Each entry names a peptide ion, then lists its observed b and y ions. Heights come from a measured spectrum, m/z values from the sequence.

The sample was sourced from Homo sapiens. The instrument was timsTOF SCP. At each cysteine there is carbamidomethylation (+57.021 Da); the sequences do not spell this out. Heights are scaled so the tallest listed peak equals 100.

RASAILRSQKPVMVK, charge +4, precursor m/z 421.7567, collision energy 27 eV
246.18 → 67 "y2"
377.22 → 41 "y3"
384.75 → 79 "b7^2"
386.21 → 93 "b4"
476.29 → 41 "y4"
499.30 → 41 "b5"
556.34 → 83 "b10^2"
573.34 → 100 "y5"
612.38 → 66 "b6"
654.40 → 59 "b12^2"
719.92 → 74 "b13^2"

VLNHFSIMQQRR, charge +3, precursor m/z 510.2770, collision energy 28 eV
327.20 → 62 "b3"
459.75 → 57 "y7^2"
533.28 → 100 "y8^2"
601.81 → 84 "y9^2"
611.33 → 27 "b5"
658.84 → 99 "y10^2"
677.86 → 49 "b11^2"
698.36 → 38 "b6"
715.38 → 77 "y11^2"
718.38 → 72 "y5"
811.45 → 35 "b7"

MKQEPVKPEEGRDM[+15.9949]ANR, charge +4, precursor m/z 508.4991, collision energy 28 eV
260.14 → 27 "b2"
360.20 → 45 "y3"
388.20 → 21 "b3"
389.68 → 81 "y6^2"
418.20 → 46 "y7^2"
482.72 → 51 "y8^2"
507.23 → 17 "y4"
517.24 → 35 "b4"
547.24 → 49 "y9^2"
595.76 → 100 "y10^2"
614.30 → 31 "b5"
627.31 → 63 "b11^2"
659.81 → 49 "y11^2"
713.37 → 8 "b6"
757.87 → 50 "y13^2"
822.39 → 52 "y14^2"
841.46 → 23 "b7"
886.42 → 41 "y15^2"

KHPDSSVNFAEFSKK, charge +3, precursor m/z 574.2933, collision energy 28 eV
376.19 → 68 "b7^2"
428.73 → 100 "y7^2"
433.21 → 70 "b8^2"
506.75 → 58 "b9^2"
509.31 → 77 "y4"
606.79 → 82 "b11^2"
622.32 → 63 "y11^2"
709.39 → 51 "y6"
728.36 → 89 "y13^2"
796.89 → 51 "y14^2"
856.46 → 34 "y7"
970.50 → 31 "y8"

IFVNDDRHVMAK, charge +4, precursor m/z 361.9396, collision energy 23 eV
218.15 → 24 "y2"
349.19 → 44 "y3"
543.26 → 100 "y9^2"
592.80 → 61 "y10^2"
741.42 → 92 "y6"
856.45 → 52 "y7"
971.47 → 27 "y8"